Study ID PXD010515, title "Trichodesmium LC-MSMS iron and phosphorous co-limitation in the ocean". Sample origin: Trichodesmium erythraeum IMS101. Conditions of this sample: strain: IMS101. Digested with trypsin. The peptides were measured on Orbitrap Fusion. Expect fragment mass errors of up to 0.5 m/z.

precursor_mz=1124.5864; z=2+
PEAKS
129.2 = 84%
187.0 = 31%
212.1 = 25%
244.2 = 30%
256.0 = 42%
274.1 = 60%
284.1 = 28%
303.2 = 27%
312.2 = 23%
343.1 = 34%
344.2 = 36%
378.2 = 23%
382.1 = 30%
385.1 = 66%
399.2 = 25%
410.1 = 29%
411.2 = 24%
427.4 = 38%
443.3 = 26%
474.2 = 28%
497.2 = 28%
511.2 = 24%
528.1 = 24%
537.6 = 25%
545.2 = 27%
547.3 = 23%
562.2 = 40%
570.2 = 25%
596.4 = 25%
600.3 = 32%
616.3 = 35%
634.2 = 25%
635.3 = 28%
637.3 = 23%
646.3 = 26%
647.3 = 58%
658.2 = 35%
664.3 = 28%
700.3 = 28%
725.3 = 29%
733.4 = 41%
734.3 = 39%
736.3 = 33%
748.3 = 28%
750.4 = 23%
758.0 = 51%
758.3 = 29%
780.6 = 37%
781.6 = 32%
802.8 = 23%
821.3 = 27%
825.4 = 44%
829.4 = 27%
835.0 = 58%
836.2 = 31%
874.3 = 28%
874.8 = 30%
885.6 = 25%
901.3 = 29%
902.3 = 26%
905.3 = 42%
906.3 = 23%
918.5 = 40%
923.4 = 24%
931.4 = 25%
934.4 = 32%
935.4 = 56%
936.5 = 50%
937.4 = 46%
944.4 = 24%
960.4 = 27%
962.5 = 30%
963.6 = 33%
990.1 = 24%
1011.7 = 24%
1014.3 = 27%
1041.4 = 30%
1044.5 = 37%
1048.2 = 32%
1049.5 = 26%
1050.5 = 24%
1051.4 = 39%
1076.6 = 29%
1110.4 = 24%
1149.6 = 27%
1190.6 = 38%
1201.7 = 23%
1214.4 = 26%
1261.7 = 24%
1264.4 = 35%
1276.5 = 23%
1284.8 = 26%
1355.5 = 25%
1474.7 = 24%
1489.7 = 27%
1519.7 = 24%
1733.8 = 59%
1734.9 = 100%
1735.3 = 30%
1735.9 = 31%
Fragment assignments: 935.4: y9, 1489.7: y13, 1733.8: y15, 931.4: y16(2+), 187.0: b2, 274.1: b3, 256.0: b3-18, 905.3: b8-17, 497.2: b5-18 or y5-18, 906.3: b8-17 M+1
Top hit: GESLKPFYYIDYGSLAVIGR
Confidence: strong
Runners-up: none
Mods: none
Chemical formula: C106H158N24O30
Calculated mass: 2247.1576 Da
Explained intensity: 12%
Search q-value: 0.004
Protein match: NADH:ubiquinone reductase (non-electrogenic) (Tery_2062, Q113M1)
Protein positions: 353-372